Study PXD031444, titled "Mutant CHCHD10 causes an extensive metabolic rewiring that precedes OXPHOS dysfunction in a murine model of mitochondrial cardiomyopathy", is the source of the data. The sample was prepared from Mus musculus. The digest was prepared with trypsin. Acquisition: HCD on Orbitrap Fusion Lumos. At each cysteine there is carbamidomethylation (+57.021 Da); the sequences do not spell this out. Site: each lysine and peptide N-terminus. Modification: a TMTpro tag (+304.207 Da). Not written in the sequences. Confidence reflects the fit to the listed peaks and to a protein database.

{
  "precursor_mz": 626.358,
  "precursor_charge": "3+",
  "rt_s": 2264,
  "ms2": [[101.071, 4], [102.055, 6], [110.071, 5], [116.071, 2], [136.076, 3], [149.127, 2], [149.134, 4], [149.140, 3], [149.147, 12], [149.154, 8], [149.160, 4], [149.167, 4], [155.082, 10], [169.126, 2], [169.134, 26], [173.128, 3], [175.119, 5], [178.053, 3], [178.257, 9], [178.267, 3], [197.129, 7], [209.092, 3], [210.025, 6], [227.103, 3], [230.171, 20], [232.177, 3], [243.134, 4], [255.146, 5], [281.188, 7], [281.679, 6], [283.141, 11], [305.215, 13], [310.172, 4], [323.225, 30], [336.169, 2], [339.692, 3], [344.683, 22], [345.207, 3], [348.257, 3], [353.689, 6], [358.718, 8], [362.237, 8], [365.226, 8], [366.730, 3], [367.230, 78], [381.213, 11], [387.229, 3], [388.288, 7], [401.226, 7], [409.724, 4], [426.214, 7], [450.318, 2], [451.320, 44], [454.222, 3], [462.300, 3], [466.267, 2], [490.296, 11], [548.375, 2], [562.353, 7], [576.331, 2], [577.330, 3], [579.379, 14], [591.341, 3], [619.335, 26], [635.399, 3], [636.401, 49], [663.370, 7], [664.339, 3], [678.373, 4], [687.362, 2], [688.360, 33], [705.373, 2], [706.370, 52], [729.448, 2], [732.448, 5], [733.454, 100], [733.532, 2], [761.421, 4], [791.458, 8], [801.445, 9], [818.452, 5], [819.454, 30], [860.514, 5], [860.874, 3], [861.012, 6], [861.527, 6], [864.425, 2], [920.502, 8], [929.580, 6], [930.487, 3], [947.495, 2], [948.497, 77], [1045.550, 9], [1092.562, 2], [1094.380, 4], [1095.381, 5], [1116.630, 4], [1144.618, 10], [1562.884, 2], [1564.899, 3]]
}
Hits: {"GQESIEPVPGQK": 0.99}
Modified residues: only the fixed ones | Chemical formula: C70[13C]14H139N17[15N]4O26 | Calculated monoisotopic mass: 1876.0551 Da | Explained intensity: 68% | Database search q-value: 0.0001 | Protein match: Translation initiation factor eIF2B subunit gamma (Eif2b3, B1AUN2) | Protein positions: 135-146 | Neutral mass: 1876.052 Da
Ion assignments:
451.320 → y1+
579.379 → y2+
636.401 → y3+
733.454 → y4+
367.230 → y4++
929.580 → y6+
362.237 → b1+
490.296 → b2+
619.335 → b3+
706.370 → b4+
819.454 → b5+
948.497 → b6+
1045.550 → b7+
1144.618 → b8+
562.353 → y2-NH3+
281.679 → y2-NH3++
358.718 → y4-NH3++
688.360 → b4-H2O+
801.445 → b5-H2O+
930.487 → b6-H2O+
462.300 → a2+
591.341 → a3+
678.373 → a4+
791.458 → a5+
920.502 → a6+
1116.630 → a8+
155.082 → int(PG)
169.134 → int(PV-CO)
197.129 → int(PV)
209.092 → int(EP-H2O)
227.103 → int(EP)
243.134 → int(IE)
283.141 → int(PGQ)
101.071 → imm. Q
102.055 → imm. E
305.215 → cleaved tag